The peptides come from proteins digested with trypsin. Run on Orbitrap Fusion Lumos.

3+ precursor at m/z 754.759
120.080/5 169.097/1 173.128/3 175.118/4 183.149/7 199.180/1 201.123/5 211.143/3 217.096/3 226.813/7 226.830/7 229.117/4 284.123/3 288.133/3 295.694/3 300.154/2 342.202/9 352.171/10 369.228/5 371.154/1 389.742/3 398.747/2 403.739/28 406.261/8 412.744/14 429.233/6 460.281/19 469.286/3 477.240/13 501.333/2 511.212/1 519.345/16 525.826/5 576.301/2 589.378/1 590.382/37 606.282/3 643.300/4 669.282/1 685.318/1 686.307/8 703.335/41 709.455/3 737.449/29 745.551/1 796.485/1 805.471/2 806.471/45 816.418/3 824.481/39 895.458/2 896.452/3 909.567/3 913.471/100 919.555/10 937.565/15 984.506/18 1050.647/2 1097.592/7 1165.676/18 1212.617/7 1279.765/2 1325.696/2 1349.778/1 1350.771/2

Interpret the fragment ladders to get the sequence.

The precursor m/z of 754.759 at charge 3+ translates to a neutral mass of 2261.255 Da.

Here is the y series, read from the C-terminus and starting from water plus a proton (19.018):
y1 175.118: +156.100 = R
y 477.240: +302.122 = a gap that this step does not resolve
y 606.282: +129.042 = E
y 703.335: +97.053 = P
y 816.418: +113.083 = L/I
y 913.471: +97.053 = P
y 984.506: +71.035 = A
y 1097.592: +113.086 = L/I
y 1212.617: +115.025 = D
y 1325.696: +113.079 = L/I
From the last y ion to the whole peptide (MH+): 936.57 = a gap that this step does not resolve

b ions read from the N-terminal end; the starting point is a proton (1.007):
b1 406.261: +405.254 = T with the terminal +304.21
b2 519.345: +113.084 = L/I
b3 590.382: +71.037 = A
b4 737.449: +147.067 = F
b5 824.481: +87.032 = S
b6 937.565: +113.084 = L/I
b7 1050.647: +113.082 = L/I
b8 1165.676: +115.029 = D

What the steps support is [TMTpro]-TLAFSLLDLAPLPE(302.122 Da)R; they leave the rest open. Leu and Ile weigh the same, so both are written L.

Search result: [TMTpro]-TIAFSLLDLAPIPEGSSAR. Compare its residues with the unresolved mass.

302.122: GSSA, 302.123 by calculation
Whole peptide: calculated 2261.259 Da, measured 2261.255.

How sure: 0.99
Peak identities:
| m/z | ion |
|---|---|
| 120.080 | imm(F) |
| 169.097 | internal AP |
| 173.128 | internal SL-CO |
| 175.118 | y1 |
| 183.149 | internal PI-CO |
| 201.123 | internal SL |
| 211.143 | internal PI |
| 229.117 | internal LD |
| 284.123 | internal PEG |
| 300.154 | internal DLA |
| 342.202 | internal LLD |
| 352.171 | y7 2+ |
| 371.154 | internal PEGS |
| 406.261 | b1 |
| 429.233 | internal SLLD |
| 477.240 | y5 |
| 501.333 | b2-H2O |
| 519.345 | b2 |
| 590.382 | b3 |
| 606.282 | y6 |
| 685.318 | y7-H2O |
| 686.307 | y7-NH3 |
| 703.335 | y7 |
| 709.455 | a4 |
| 737.449 | b4 |
| 796.485 | a5 |
| 806.471 | b5-H2O |
| 816.418 | y8 |
| 824.481 | b5 |
| 895.458 | y9-H2O |
| 896.452 | y9-NH3 |
| 909.567 | a6 |
| 913.471 | y9 |
| 919.555 | b6-H2O |
| 937.565 | b6 |
| 984.506 | y10 |
| 1050.647 | b7 |
| 1097.592 | y11 |
| 1165.676 | b8 |
| 1212.617 | y12 |
| 1325.696 | y13 |